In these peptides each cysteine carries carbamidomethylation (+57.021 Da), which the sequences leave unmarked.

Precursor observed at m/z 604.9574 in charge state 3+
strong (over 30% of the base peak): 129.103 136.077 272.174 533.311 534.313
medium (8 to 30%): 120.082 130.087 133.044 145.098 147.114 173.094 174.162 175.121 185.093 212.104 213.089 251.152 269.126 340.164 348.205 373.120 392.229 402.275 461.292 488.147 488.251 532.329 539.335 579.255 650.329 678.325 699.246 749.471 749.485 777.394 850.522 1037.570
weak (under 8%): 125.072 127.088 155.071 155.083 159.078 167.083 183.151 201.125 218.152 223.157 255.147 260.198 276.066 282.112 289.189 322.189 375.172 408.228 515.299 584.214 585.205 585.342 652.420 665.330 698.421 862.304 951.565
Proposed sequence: DPCDPNYTTPLHLAAK
How sure: 99%
Mods: only the fixed ones; Elemental formula: C79H121N21O26S; Mass error: -0.5 ppm; Bonds covered: 14 of 15; Source protein: Caskin-2 (CASKIN2, Q8WXE0); Location: 183-198; Order taken from the database: D1-P2
Ions assigned: 147.114 = y1 | 218.152 = y2 | 289.189 = y3 | 145.098 = y3²⁺ | 402.275 = y4 | 539.335 = y5 | 652.420 = y6 | 749.471 = y7 | 850.522 = y8 | 951.565 = y9 | 213.089 = b2 | 373.120 = b3 | 488.147 = b4 | 585.205 = b5 | 699.246 = b6 | 862.304 = b7 | 129.103 = y1-H2O | 130.087 = y1-NH3 | 201.125 = y2-NH3 | 185.093 = a2 | 322.189 = HLA internal | 348.205 = PLH internal | 375.172 = PNY internal | 461.292 = PLHL internal | 532.329 = PLHLA internal | 584.214 = PCDPN internal | 133.044 = C(cam) immonium | 136.077 = Y immonium

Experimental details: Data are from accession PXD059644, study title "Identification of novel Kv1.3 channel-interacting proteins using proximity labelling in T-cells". The sample was taken from Homo sapiens. Sample conditions: strain: Jurkat clone E6-1; material: cells; medium: RPMI-1640 with 10% FBS. The peptides result from digestion with trypsin. Acquired on Q Exactive. Fragment peaks have been charge-reduced to 1+ wherever their charge could be determined.